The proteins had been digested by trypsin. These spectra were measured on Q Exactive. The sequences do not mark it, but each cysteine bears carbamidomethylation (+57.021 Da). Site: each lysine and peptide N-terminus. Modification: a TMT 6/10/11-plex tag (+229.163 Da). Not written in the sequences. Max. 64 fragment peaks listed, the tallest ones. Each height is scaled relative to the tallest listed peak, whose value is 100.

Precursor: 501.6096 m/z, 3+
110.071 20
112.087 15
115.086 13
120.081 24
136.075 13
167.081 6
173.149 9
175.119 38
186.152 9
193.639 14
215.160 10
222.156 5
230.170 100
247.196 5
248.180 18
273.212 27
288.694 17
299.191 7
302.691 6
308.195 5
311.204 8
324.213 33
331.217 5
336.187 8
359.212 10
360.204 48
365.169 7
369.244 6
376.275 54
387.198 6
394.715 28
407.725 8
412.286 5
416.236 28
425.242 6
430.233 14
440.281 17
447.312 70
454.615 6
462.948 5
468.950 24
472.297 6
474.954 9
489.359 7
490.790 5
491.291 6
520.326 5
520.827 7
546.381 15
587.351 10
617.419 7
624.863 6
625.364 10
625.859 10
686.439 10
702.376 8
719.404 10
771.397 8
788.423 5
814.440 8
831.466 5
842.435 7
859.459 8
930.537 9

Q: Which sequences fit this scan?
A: RAFDS[+79.9663]AVAK [99%]

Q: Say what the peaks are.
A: 112.087 imm R-NH3 | 120.081 imm F | 193.639 b1++ | 230.170 tag ion | 302.691 b3++ | 360.204 b4++ | 376.275 y1+ | 394.715 b5-H3PO4++ | 430.233 b6-H3PO4++ | 440.281 b2-NH3+ | 447.312 y2+ | 468.950 p-H3PO4+++ | 546.381 y3+ | 587.351 b3-NH3+ | 617.419 y4+ | 686.439 y5-H3PO4+ | 702.376 b4-NH3+ | 719.404 b4+ | 788.423 b5-H3PO4+ | 859.459 b6-H3PO4+

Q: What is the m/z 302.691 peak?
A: The peak at m/z 302.691 is b3++: the first 3 residues (RAF), charge 2+.